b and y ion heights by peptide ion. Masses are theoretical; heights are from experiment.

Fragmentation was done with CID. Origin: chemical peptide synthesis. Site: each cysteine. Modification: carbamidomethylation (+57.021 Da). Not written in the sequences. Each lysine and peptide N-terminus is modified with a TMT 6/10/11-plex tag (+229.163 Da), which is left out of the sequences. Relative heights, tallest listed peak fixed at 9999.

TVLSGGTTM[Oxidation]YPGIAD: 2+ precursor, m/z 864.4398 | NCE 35
m/z: 318.166; Int: 139 "y3"
m/z: 430.286; Int: 278 "b2"
m/z: 472.240; Int: 4722 "y5"
m/z: 543.370; Int: 833 "b3"
m/z: 630.402; Int: 416 "b4"
m/z: 635.304; Int: 3054 "y6"
m/z: 687.424; Int: 278 "b5"
m/z: 744.445; Int: 416 "b6"
m/z: 782.339; Int: 416 "y7"
m/z: 845.493; Int: 694 "b7"
m/z: 883.387; Int: 278 "y8"
m/z: 946.541; Int: 694 "b8"
m/z: 1093.576; Int: 4166 "b9"
m/z: 1098.477; Int: 278 "y11"
m/z: 1185.509; Int: 416 "y12"
m/z: 1256.639; Int: 9999 "b10"
m/z: 1410.714; Int: 278 "b12"

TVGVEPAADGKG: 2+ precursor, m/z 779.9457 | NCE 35
m/z: 331.218; Int: 1300 "b1"
m/z: 430.286; Int: 1100 "b2"
m/z: 433.297; Int: 300 "y2"
m/z: 487.308; Int: 1500 "b3"
m/z: 490.319; Int: 9999 "y3"
m/z: 586.376; Int: 2400 "b4"
m/z: 605.346; Int: 900 "y4"
m/z: 676.383; Int: 700 "y5"
m/z: 715.419; Int: 5698 "b5"
m/z: 747.420; Int: 400 "y6"
m/z: 844.473; Int: 5200 "y7"
m/z: 883.509; Int: 500 "b7"
m/z: 954.546; Int: 300 "b8"
m/z: 973.515; Int: 1200 "y8"
m/z: 1069.573; Int: 2600 "b9"
m/z: 1072.584; Int: 1100 "y9"
m/z: 1129.605; Int: 600 "y10"
m/z: 1228.673; Int: 400 "y11"

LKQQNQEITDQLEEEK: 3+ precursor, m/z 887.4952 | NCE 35
m/z: 343.254; Int: 789 "b1"
m/z: 376.276; Int: 3684 "y1"
m/z: 414.789; Int: 263 "b3^2"
m/z: 478.818; Int: 1842 "b4^2"
m/z: 505.318; Int: 2632 "y2"
m/z: 535.840; Int: 1842 "b5^2"
m/z: 560.290; Int: 526 "y7^2"
m/z: 599.869; Int: 2632 "b6^2"
m/z: 610.814; Int: 263 "y8^2"
m/z: 634.361; Int: 3684 "y3"
m/z: 664.390; Int: 9999 "b7^2"
m/z: 700.512; Int: 789 "b2"
m/z: 720.932; Int: 6576 "b8^2"
m/z: 731.877; Int: 789 "y10^2"
m/z: 763.404; Int: 6576 "y4"
m/z: 771.456; Int: 3684 "b9^2"
m/z: 795.907; Int: 263 "y11^2"
m/z: 828.571; Int: 8686 "b3"
m/z: 876.488; Int: 3420 "y5"
m/z: 892.999; Int: 3947 "b11^2"
m/z: 916.957; Int: 526 "y13^2"
m/z: 949.541; Int: 4211 "b12^2"
m/z: 956.629; Int: 1053 "b4"
m/z: 1004.546; Int: 4736 "y6"
m/z: 1014.062; Int: 1316 "b13^2"
m/z: 1070.672; Int: 1053 "b5"
m/z: 1078.584; Int: 3684 "b14^2"
m/z: 1119.573; Int: 2895 "y7"
m/z: 1143.105; Int: 2632 "b15^2"
m/z: 1159.616; Int: 263 "y15^2"
m/z: 1198.731; Int: 263 "b6"
m/z: 1220.621; Int: 5000 "y8"
m/z: 1327.773; Int: 526 "b7"
m/z: 1333.705; Int: 2106 "y9"
m/z: 1440.858; Int: 263 "b8"
m/z: 1462.747; Int: 526 "y10"
m/z: 1590.806; Int: 2368 "y11"

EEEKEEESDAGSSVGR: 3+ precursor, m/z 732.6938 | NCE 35
m/z: 331.209; Int: 300 "y3"
m/z: 359.213; Int: 500 "b1"
m/z: 418.241; Int: 200 "y4"
m/z: 487.782; Int: 600 "b4^2"
m/z: 488.255; Int: 1400 "b2"
m/z: 505.273; Int: 200 "y5"
m/z: 552.303; Int: 2199 "b5^2"
m/z: 562.294; Int: 600 "y6"
m/z: 616.824; Int: 2300 "b6^2"
m/z: 617.298; Int: 2600 "b3"
m/z: 633.331; Int: 7402 "y7"
m/z: 681.345; Int: 3701 "b7^2"
m/z: 724.862; Int: 300 "b8^2"
m/z: 748.358; Int: 300 "y8"
m/z: 782.375; Int: 9999 "b9^2"
m/z: 790.392; Int: 1500 "y13^2"
m/z: 817.893; Int: 1600 "b10^2"
m/z: 835.390; Int: 1300 "y9"
m/z: 846.404; Int: 1000 "b11^2"
m/z: 854.913; Int: 1500 "y14^2"
m/z: 889.920; Int: 700 "b12^2"
m/z: 919.434; Int: 1300 "y15^2"
m/z: 933.436; Int: 900 "b13^2"
m/z: 964.433; Int: 1300 "y10"
m/z: 974.556; Int: 500 "b4"
m/z: 982.970; Int: 400 "b14^2"
m/z: 1011.481; Int: 1700 "b15^2"
m/z: 1093.476; Int: 700 "y11"
m/z: 1222.518; Int: 200 "y12"

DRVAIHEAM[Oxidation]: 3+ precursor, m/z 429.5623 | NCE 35
m/z: 166.053; Int: 1899 "y1"
m/z: 237.090; Int: 800 "y2"
m/z: 251.153; Int: 200 "b2^2"
m/z: 345.197; Int: 300 "b1"
m/z: 366.133; Int: 200 "y3"
m/z: 392.748; Int: 500 "b5^2"
m/z: 393.694; Int: 200 "y7^2"
m/z: 461.277; Int: 5698 "b6^2"
m/z: 471.745; Int: 200 "y8^2"
m/z: 503.192; Int: 200 "y4"
m/z: 525.798; Int: 4799 "b7^2"
m/z: 561.317; Int: 9999 "b8^2"
m/z: 784.488; Int: 100 "b5"

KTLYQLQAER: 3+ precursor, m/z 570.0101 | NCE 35
m/z: 175.119; Int: 1369 "y1"
m/z: 294.218; Int: 959 "b1^2"
m/z: 304.162; Int: 137 "y2"
m/z: 308.674; Int: 274 "y5^2"
m/z: 344.742; Int: 2466 "b2^2"
m/z: 375.199; Int: 411 "y3"
m/z: 401.284; Int: 3425 "b3^2"
m/z: 454.235; Int: 137 "y7^2"
m/z: 482.815; Int: 3562 "b4^2"
m/z: 503.257; Int: 1369 "y4"
m/z: 546.845; Int: 6161 "b5^2"
m/z: 561.301; Int: 137 "y9^2"
m/z: 587.428; Int: 411 "b1"
m/z: 603.387; Int: 3562 "b6^2"
m/z: 616.341; Int: 2192 "y5"
m/z: 667.416; Int: 8627 "b7^2"
m/z: 688.476; Int: 548 "b2"
m/z: 702.934; Int: 5341 "b8^2"
m/z: 744.400; Int: 1918 "y6"
m/z: 767.456; Int: 9999 "b9^2"
m/z: 801.560; Int: 411 "b3"
m/z: 907.463; Int: 3152 "y7"
m/z: 964.623; Int: 548 "b4"
m/z: 1020.547; Int: 548 "y8"
m/z: 1092.682; Int: 274 "b5"
m/z: 1121.595; Int: 822 "y9"
m/z: 1205.766; Int: 274 "b6"

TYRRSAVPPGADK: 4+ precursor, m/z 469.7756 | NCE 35
m/z: 246.155; Int: 300 "y2^2"
m/z: 269.499; Int: 100 "b4^3"
m/z: 281.674; Int: 200 "y3^2"
m/z: 298.510; Int: 200 "b5^3"
m/z: 322.189; Int: 300 "b6^3"
m/z: 355.212; Int: 800 "b7^3"
m/z: 358.711; Int: 600 "y5^2"
m/z: 376.276; Int: 3300 "y1"
m/z: 387.563; Int: 9999 "b8^3"
m/z: 403.745; Int: 200 "b4^2"
m/z: 407.237; Int: 2900 "y6^2"
m/z: 409.573; Int: 300 "y10^3"
m/z: 419.914; Int: 4299 "b9^3"
m/z: 438.921; Int: 3000 "b10^3"
m/z: 447.261; Int: 200 "b5^2"
m/z: 456.771; Int: 200 "y7^2"
m/z: 461.607; Int: 300 "y11^3"
m/z: 462.600; Int: 3501 "b11^3"
m/z: 482.780; Int: 600 "b6^2"
m/z: 491.303; Int: 3899 "y2"
m/z: 492.290; Int: 900 "y8^2"
m/z: 500.942; Int: 5497 "b12^3"
m/z: 515.961; Int: 100 "y12^3"
m/z: 532.314; Int: 2600 "b7^2"
m/z: 562.340; Int: 1000 "y3"
m/z: 580.841; Int: 400 "b8^2"
m/z: 619.361; Int: 2900 "y4"
m/z: 650.382; Int: 200 "b3"
m/z: 657.878; Int: 5097 "b10^2"
m/z: 693.396; Int: 1100 "b11^2"
m/z: 716.414; Int: 1400 "y5"
m/z: 750.910; Int: 100 "b12^2"

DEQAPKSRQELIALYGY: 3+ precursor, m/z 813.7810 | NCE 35
m/z: 345.197; Int: 845 "b1"
m/z: 402.166; Int: 422 "y3"
m/z: 474.240; Int: 422 "b2"
m/z: 564.327; Int: 282 "b6^2"
m/z: 602.298; Int: 282 "b3"
m/z: 673.335; Int: 563 "b4"
m/z: 685.893; Int: 422 "b8^2"
m/z: 699.371; Int: 282 "y6"
m/z: 749.923; Int: 282 "b9^2"
m/z: 814.444; Int: 282 "b10^2"
m/z: 870.986; Int: 2395 "b11^2"
m/z: 884.004; Int: 563 "y13^2"
m/z: 919.522; Int: 563 "y14^2"
m/z: 927.528; Int: 2816 "b12^2"
m/z: 941.498; Int: 563 "y8"
m/z: 963.046; Int: 9999 "b13^2"
m/z: 983.552; Int: 563 "y15^2"
m/z: 1019.589; Int: 9717 "b14^2"
m/z: 1048.073; Int: 1972 "y16^2"
m/z: 1101.120; Int: 2113 "b15^2"
m/z: 1129.631; Int: 1268 "b16^2"

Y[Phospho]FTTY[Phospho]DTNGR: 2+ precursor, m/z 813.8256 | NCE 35
m/z: 346.183; Int: 200 "y3"
m/z: 403.147; Int: 200 "y6^2"
m/z: 447.231; Int: 2700 "y4"
m/z: 473.200; Int: 900 "b1"
m/z: 562.258; Int: 600 "y5"
m/z: 620.268; Int: 700 "b2"
m/z: 721.316; Int: 200 "b3"
m/z: 805.288; Int: 9999 "y6"
m/z: 906.335; Int: 300 "y7"
m/z: 1007.383; Int: 600 "y8"
m/z: 1065.393; Int: 300 "b5"
m/z: 1154.451; Int: 700 "y9"
m/z: 1180.420; Int: 2300 "b6"
m/z: 1395.511; Int: 300 "b8"
m/z: 1452.532; Int: 300 "b9"

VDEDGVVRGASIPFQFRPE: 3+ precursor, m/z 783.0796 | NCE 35
m/z: 245.113; Int: 200 "y2"
m/z: 329.239; Int: 200 "b1"
m/z: 444.266; Int: 900 "b2"
m/z: 548.283; Int: 200 "y4"
m/z: 550.301; Int: 600 "b8^2"
m/z: 573.308; Int: 500 "b3"
m/z: 578.812; Int: 200 "b9^2"
m/z: 614.330; Int: 100 "b10^2"
m/z: 657.846; Int: 700 "b11^2"
m/z: 676.341; Int: 300 "y5"
m/z: 688.335; Int: 3798 "b4"
m/z: 714.388; Int: 1200 "b12^2"
m/z: 745.357; Int: 500 "b5"
m/z: 752.407; Int: 400 "y13^2"
m/z: 762.915; Int: 300 "b13^2"
m/z: 801.941; Int: 100 "y14^2"
m/z: 823.410; Int: 200 "y6"
m/z: 830.452; Int: 9999 "y15^2"
m/z: 836.449; Int: 500 "b14^2"
m/z: 844.425; Int: 800 "b6"
m/z: 887.965; Int: 1200 "y16^2"
m/z: 900.478; Int: 1000 "b15^2"
m/z: 920.462; Int: 1600 "y7"
m/z: 943.493; Int: 800 "b7"
m/z: 952.487; Int: 1999 "y17^2"
m/z: 974.012; Int: 400 "b16^2"
m/z: 1010.000; Int: 800 "y18^2"
m/z: 1033.547; Int: 200 "y8"
m/z: 1120.579; Int: 300 "y9"
m/z: 1191.616; Int: 100 "y10"
m/z: 1248.637; Int: 700 "y11"

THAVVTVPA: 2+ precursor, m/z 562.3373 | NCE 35
m/z: 187.108; Int: 4062 "y2"
m/z: 369.229; Int: 937 "b5^2"
m/z: 419.753; Int: 3125 "b6^2"
m/z: 468.277; Int: 937 "b2"
m/z: 469.287; Int: 4062 "b7^2"
m/z: 517.813; Int: 1562 "b8^2"
m/z: 638.382; Int: 312 "b4"
m/z: 737.451; Int: 625 "b5"
m/z: 838.498; Int: 312 "b6"
m/z: 937.567; Int: 9999 "b7"